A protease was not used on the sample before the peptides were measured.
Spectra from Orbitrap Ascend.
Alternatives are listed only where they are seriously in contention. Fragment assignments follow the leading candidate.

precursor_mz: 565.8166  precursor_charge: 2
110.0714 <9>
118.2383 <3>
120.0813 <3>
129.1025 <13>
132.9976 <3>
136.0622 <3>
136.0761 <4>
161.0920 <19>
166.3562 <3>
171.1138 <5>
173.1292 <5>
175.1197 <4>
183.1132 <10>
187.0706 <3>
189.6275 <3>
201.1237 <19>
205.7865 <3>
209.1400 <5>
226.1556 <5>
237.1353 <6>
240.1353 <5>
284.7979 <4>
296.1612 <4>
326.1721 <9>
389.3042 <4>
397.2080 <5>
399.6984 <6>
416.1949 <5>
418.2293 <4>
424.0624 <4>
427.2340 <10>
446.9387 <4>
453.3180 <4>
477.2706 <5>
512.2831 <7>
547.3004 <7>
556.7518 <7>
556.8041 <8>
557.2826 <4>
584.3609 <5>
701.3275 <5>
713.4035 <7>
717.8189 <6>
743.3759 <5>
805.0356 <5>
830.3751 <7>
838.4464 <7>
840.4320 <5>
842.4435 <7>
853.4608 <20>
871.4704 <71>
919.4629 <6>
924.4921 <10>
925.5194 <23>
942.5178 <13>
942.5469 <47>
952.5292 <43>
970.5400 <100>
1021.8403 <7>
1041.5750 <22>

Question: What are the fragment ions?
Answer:
ion	m/z
y2	161.0920
int. VA	171.1138
int. TV-CO	173.1292
int. TV-H2O	183.1132
int. EG	187.0706
int. TV	201.1237
b2	226.1556
y5	418.2293
b8-H2O++	427.2340
b4	453.3180
b10-H2O++	512.2831
b5	584.3609
b6	713.4035
b8-H2O	853.4608
b8	871.4704
a9	942.5469
b9-H2O	952.5292
b9	970.5400
b10	1041.5750

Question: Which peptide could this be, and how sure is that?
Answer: KPKVMEGTVAA
Match probability: 99%

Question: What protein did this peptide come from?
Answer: Tyrosine-protein kinase CSK (CSK, P41240), residues 169 to 179.

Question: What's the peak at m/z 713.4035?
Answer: The ion b6 gives the peak at m/z 713.4035; it corresponds to the first 6 residues (KPKVME), charge 1+.

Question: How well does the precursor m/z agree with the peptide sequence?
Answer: We calculate m/z 565.8155, so the error is +1.9 ppm.